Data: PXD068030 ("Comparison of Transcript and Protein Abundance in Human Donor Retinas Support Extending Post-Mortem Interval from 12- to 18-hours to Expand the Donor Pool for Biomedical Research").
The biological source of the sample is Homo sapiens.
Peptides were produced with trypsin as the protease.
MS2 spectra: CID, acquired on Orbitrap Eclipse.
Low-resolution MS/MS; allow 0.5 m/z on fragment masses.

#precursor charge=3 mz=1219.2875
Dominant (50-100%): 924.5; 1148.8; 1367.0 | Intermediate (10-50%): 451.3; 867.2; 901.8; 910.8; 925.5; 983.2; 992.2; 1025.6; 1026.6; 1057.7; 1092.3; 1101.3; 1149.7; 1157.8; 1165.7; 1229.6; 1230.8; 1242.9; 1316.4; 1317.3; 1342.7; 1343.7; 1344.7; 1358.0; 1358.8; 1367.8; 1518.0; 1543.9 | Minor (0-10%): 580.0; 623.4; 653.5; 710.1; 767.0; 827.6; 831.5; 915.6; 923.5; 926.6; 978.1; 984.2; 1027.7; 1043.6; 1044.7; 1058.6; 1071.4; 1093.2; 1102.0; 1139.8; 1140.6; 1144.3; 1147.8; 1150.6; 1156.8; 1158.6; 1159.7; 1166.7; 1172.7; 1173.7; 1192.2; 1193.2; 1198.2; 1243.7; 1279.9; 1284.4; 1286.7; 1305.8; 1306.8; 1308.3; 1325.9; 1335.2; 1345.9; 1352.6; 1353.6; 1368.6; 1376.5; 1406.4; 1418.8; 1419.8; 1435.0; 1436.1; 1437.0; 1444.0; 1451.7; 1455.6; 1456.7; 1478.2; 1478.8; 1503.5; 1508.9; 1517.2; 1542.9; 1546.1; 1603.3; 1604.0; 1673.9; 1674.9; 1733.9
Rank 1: [+304.2071]-GVFHGIENFINEASYMSILGM[+15.9949]TPGFGDK[+304.2071] (confidence 99%)
PTMs: a TMTpro tag on the N-terminus, oxidation on M21 and a TMTpro tag on K28; Chemical formula: C153[13C]14H253N35[15N]4O48S2; Cleavages seen: 18 of 27; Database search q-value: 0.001; Taxon: Homo sapiens; Stretches of unproven order: G1-I6, E7-F9, G24-F25, G26-D27
Ion assignments: y1+ = 451.3 | y3+ = 623.4 | b11++ = 767.0 | y5+ = 827.6 | b12++ = 831.5 | b13++ = 867.2 | b14++ = 910.8 | b6+ = 915.6 | y6+ = 924.5 | y6+ iso1 = 925.5 | b15-H2O++ = 983.2 | b15++ = 992.2 | y7+ = 1025.6 | b16++ = 1057.7 | b17-H2O++ = 1092.3 | b17++ = 1101.3 | b18-H2O++ = 1148.8 | b18++ = 1157.8 | y8+ = 1172.7 | y8+ iso1 = 1173.7 | y9+ = 1229.6 | y9+ iso1 = 1230.8 | b20++ = 1242.9 | b9+ = 1305.8 | b21++ = 1316.4 | y10+ = 1342.7 | y10+ iso1 = 1343.7 | b22++ = 1367.0 | b10+ = 1418.8 | b10+ iso1 = 1419.8 | b25++ = 1517.2 | y12+ = 1542.9 | b27++ = 1603.3 | y13+ = 1673.9 | y13+ iso1 = 1674.9